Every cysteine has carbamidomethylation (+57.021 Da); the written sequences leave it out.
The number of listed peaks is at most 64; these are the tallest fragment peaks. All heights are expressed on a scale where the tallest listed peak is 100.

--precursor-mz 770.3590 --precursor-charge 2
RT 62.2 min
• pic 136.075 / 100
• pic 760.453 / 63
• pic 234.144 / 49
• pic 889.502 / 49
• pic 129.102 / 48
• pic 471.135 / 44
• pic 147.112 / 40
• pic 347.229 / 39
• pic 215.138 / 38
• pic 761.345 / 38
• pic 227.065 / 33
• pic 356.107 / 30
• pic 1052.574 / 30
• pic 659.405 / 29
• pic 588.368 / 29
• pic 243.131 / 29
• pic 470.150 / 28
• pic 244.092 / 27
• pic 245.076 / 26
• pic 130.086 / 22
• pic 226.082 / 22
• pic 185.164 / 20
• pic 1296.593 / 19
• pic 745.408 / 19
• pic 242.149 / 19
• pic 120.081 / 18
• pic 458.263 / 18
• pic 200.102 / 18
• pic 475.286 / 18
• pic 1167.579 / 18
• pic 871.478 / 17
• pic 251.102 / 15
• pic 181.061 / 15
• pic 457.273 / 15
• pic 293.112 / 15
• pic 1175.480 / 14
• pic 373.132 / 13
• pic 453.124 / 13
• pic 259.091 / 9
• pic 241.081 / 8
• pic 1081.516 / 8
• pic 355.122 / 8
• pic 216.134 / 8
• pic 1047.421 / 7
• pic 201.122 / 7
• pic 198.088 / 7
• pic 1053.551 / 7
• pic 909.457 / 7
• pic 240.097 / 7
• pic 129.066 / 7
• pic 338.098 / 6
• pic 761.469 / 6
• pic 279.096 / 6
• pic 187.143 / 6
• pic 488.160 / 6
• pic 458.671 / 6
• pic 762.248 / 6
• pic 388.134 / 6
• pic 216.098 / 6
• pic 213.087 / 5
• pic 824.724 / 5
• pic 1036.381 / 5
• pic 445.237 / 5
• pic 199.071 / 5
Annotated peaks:
| m/z | ion |
|---|---|
| 147.112 | y1 +K |
| 234.144 | y2 +S |
| 347.229 | y3 +L |
| 475.286 | y4 +Q |
| 588.368 | y5 +L |
| 659.405 | y6 +A |
| 760.453 | y7 +T |
| 889.502 | y8 +E |
| 1167.579 | y10 +DY |
| 244.092 | b2 +QD |
| 373.132 | b3 +E |
| 488.160 | b4 +D |
| 129.102 | y1-H2O |
| 130.086 | y1-NH3 |
| 216.134 | y2-H2O |
| 457.273 | y4-H2O |
| 458.263 | y4-NH3 |
| 871.478 | y8-H2O |
| 226.082 | b2-H2O |
| 227.065 | b2-NH3 |
| 355.122 | b3-H2O |
| 356.107 | b3-NH3 |
| 470.150 | b4-H2O |
| 471.135 | b4-NH3 |
| 762.248 | b6-H2O |
| 1047.421 | b9-H2O |
| 1175.480 | b10-H2O |
| 216.098 | a2 |
| 761.345 | prec-H2O 2+ |
| 201.122 | LS internal |
| 242.149 | LQ internal |
| 245.076 | DE internal |
| 251.102 | DY-CO internal |
| 279.096 | DY internal |
| 293.112 | YE internal |
| 136.075 | immonium Y |
Candidate: QDEDYETALQLSK
Match confidence: 0.99
Modifications: none; Molecular formula: C65H102N16O27; Error: -4.3 ppm; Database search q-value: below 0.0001; Neutral mass: 1538.703 Da

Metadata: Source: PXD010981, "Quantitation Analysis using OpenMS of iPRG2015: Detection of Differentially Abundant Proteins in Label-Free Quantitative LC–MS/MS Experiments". The specimen is from Saccharomyces cerevisiae. Yeast tryptic digest (200 ng) spiked with six protein digests; reduced, iodoacetamide-alkylated, trypsin digested; 110 min C18 nanoLC gradient on Easy-nLC 1000; Q Exactive DDA top-10 HCD, profile mode. Conditions of this sample: strain: S288c (ATCC 204508); material: tryptic digest of whole cells with spiked-in protein digests; spike-in mixture: sample 1. For digestion, trypsin was used. Instrument: Q Exactive, HCD.